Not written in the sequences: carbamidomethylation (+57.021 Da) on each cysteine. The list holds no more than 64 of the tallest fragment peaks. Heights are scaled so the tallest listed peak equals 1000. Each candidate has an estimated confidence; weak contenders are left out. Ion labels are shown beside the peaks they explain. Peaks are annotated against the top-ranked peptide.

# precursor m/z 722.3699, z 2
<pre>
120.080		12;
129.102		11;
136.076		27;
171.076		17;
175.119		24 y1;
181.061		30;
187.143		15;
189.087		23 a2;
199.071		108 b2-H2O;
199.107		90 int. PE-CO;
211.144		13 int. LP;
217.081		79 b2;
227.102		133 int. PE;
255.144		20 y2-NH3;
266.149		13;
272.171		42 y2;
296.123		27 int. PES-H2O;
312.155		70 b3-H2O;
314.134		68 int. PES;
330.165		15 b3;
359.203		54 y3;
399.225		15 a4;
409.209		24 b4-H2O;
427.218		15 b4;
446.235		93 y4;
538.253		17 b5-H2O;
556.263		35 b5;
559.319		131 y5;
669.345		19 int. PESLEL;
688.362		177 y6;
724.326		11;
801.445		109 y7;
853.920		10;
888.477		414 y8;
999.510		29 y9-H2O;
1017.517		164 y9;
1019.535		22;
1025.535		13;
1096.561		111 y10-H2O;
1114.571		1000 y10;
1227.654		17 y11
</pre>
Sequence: ESLPESLELSSPR, 99%
Chemical formula: C61H102N16O24
Calculated monoisotopic mass: 1442.7253 Da
Precursor mass error: -0.0 ppm
Explained intensity: 95%
Precursor neutral mass: 1442.725 Da
Order taken from the database: E1-S2

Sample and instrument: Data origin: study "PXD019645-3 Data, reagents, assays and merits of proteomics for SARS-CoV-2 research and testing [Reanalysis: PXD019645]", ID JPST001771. Cell lysates digested, peptides fractionated into many fractions (possibly stable isotope labelled), analysed by LC-MS/MS on an Orbitrap Fusion Lumos; reanalysed with MaxQuant. Sample details: material: cells. enzyme=trypsin. Spectra were acquired on Orbitrap Fusion Lumos.